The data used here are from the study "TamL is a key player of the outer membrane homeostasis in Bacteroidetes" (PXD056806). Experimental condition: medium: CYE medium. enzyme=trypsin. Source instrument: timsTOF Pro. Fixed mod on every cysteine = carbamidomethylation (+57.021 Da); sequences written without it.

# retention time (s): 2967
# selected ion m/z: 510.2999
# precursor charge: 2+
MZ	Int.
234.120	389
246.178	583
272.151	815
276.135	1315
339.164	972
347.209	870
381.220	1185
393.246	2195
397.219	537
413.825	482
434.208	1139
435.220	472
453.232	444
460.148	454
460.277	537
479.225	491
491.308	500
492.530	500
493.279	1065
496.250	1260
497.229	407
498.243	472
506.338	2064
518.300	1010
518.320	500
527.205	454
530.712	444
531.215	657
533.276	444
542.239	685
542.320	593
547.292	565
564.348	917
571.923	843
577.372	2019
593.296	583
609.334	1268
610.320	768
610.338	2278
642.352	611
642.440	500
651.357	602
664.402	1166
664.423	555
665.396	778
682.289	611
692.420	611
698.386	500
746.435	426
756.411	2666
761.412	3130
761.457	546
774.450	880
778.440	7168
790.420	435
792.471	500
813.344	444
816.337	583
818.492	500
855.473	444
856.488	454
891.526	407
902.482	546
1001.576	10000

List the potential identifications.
{"QINSALFVK": "99%"}

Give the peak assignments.
778.440 y_7; 761.412 y_7-NH3; 756.411 b_7-H2O; 393.246 y_3; 506.338 y_4; 577.372 y_5; 609.334 b_6-H2O; 496.250 b_5-H2O; 381.220 y_7-NH3++; 664.402 y_6; 339.164 b_3-NH3; 610.320 b_6-NH3; 246.178 y_2; 855.473 b_8-H2O; 497.229 b_5-NH3; 891.526 y_8